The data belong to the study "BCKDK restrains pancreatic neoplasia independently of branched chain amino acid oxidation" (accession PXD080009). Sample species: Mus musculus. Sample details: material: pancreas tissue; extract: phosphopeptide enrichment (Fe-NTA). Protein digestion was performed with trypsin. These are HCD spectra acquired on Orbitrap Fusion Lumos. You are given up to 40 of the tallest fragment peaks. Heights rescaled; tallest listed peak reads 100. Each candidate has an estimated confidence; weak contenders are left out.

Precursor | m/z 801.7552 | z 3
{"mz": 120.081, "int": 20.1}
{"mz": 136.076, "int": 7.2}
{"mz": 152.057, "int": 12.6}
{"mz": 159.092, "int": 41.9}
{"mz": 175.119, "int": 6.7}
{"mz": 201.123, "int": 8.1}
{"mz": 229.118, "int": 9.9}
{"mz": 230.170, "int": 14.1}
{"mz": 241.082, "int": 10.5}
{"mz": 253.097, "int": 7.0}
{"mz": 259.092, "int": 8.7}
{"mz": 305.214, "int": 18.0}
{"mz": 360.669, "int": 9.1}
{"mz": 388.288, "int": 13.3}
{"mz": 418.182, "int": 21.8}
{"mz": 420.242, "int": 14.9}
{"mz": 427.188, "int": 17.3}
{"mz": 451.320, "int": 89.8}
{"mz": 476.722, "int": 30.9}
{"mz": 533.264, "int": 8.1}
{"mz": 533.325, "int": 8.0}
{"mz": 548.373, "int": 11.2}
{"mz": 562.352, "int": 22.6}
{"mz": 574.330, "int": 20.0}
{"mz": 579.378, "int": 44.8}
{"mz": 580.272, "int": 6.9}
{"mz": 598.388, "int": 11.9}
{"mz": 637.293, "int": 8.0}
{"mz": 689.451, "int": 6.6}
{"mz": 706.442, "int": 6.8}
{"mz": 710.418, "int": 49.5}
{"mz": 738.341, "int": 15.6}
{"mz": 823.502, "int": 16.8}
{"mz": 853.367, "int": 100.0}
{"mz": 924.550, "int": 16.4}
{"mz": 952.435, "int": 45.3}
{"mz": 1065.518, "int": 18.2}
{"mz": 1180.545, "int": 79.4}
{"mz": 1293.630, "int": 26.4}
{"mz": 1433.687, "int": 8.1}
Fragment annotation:
* 451.32 = y1 +K[TMTpro]
* 579.38 = y2 +Q
* 710.42 = y3 +M
* 823.50 = y4 +L
* 924.55 = y5 +T
* 420.24 = b1 +[TMTpro]-D
* 580.27 = b2 +C[Carbamidomethyl]
* 637.29 = b3 +G
* 738.34 = b4 +T
* 853.37 = b5 +D
* 952.44 = b6 +V
* 1065.52 = b7 +L
* 1180.55 = b8 +D
* 1293.63 = b9 +L
* 562.35 = y2-NH3
* 201.12 = LD-CO internal
* 229.12 = LD internal
* 159.09 = Imm-W
* 305.21 = intact tag
Call: [TMTpro]-DC[Carbamidomethyl]GTDVLDLWTLMQK[TMTpro]
Reliability: 0.99
Elemental formula: C93[13C]14H173N21[15N]4O32S2 | Theoretical neutral mass: 2402.2471 Da | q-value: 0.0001 | Organism: Mus musculus | Observed mass: 2402.244 Da